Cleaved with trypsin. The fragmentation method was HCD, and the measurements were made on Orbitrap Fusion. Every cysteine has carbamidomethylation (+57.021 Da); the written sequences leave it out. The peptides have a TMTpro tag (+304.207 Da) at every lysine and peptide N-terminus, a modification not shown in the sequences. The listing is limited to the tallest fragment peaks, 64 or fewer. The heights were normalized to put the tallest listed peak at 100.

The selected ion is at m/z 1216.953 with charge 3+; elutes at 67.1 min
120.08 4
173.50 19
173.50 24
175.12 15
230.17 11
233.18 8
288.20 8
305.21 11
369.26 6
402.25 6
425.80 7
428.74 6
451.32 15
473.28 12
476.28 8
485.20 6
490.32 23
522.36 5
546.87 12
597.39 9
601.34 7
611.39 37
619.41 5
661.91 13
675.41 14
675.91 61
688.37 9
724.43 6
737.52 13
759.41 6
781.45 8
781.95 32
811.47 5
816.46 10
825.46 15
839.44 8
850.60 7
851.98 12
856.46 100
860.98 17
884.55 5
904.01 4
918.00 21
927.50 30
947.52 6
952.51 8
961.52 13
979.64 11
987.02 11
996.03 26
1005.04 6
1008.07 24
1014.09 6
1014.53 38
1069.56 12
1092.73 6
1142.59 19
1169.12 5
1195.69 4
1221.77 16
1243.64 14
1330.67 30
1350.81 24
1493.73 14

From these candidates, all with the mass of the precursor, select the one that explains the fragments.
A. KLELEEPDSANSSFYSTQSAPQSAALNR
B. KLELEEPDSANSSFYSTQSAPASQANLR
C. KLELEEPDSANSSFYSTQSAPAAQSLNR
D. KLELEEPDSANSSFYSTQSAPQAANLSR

B - KLELEEPDSANSSFYSTQSAPASQANLR. The b and y ions that match come to 31 for A, 34 for B, 31 for C and 29 for D.

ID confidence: almost certain, 99%
Annotation:
120.08  Imm-F
175.12  y1+
288.20  y2+
305.21  tag ion
369.26  b1++
402.25  y3+
425.80  b2++
428.74  y8++
473.28  y4+
485.20  internal SSFY
490.32  b3++
546.87  b4++
601.34  y5+
611.39  b5++
675.91  b6++
688.37  y6+
724.43  b7++
737.52  b1+
759.41  y7+
781.95  b8++
816.46  b9-H2O++
825.46  b9++
839.44  y8-NH3+
850.60  b2+
851.98  b10-H2O++
856.46  y8+
860.98  b10++
918.00  b11++
927.50  y9+
952.51  b12-H2O++
961.52  b12++
979.64  b3+
996.03  b13-H2O++
1005.04  b13++
1014.53  y10+
1069.56  b14-H2O++
1092.73  b4+
1142.59  y11+
1221.77  b5+
1243.64  y12+
1330.67  y13+
1350.81  b6+
1493.73  y14+